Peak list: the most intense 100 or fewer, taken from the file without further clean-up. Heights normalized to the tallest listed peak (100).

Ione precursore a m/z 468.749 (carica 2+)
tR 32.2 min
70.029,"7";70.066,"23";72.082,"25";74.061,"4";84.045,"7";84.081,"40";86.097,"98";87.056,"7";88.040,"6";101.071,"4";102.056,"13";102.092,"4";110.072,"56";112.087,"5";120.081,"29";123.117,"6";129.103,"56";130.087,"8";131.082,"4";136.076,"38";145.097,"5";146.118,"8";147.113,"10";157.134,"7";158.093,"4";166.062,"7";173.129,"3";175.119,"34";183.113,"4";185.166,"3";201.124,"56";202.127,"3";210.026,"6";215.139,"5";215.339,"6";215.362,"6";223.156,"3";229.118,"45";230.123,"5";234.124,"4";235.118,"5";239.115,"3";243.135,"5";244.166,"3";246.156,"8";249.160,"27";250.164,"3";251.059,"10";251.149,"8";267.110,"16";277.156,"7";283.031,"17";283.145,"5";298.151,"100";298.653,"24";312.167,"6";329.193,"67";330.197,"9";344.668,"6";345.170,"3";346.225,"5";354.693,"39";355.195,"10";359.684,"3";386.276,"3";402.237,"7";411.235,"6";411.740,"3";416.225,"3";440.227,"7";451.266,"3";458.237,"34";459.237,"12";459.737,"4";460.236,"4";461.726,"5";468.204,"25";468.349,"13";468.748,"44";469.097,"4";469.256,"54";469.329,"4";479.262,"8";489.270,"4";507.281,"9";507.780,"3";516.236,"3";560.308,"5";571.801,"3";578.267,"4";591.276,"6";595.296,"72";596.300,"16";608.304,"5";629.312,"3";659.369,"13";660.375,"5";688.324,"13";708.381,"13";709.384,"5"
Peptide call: DLIHEPGR (99%)
PTMs: none | Organism: Ectocarpus siliculosus | Precursor neutral mass: 935.483 Da
Peaks accounted for:
- y5++, 298.151
- immonium L/I, 86.097
- y5, 595.296
- y3, 329.193
- immonium H, 110.072
- a2, 201.124
- b2, 229.118
- p++, 468.748
- y6++, 354.693
- y4, 458.237
- y1, 175.119
- y5++ M+1, 298.653
- immonium P, 70.066
- y5 M+1, 596.300
- HE internal, 267.110
- y6, 708.381
- immonium E, 102.056
- y4 M+1, 459.237
- y6++ M+1, 355.195
- y3 M+1, 330.197
- IH internal, 251.149
- b4, 479.262
- y4-H2O, 440.227
- immonium E-H2O, 84.045
- y3-NH3, 312.167
- a1, 88.040
- y7++, 411.235
- b2 M+1, 230.123
- immonium R-NH3, 112.087
- b5, 608.304
- y6 M+1, 709.384
- y4 M+2, 460.236
- y1-NH3, 158.093
- y5-NH3, 578.267
- y7++ M+1, 411.740
- a4, 451.266
- IH-CO internal, 223.156
- a2 M+1, 202.127
- HE-CO internal, 239.115

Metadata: Taxonomy: Ectocarpus siliculosus. Digested with trypsin. Fragment spectra were generated by HCD and measured on Q Exactive HF-X.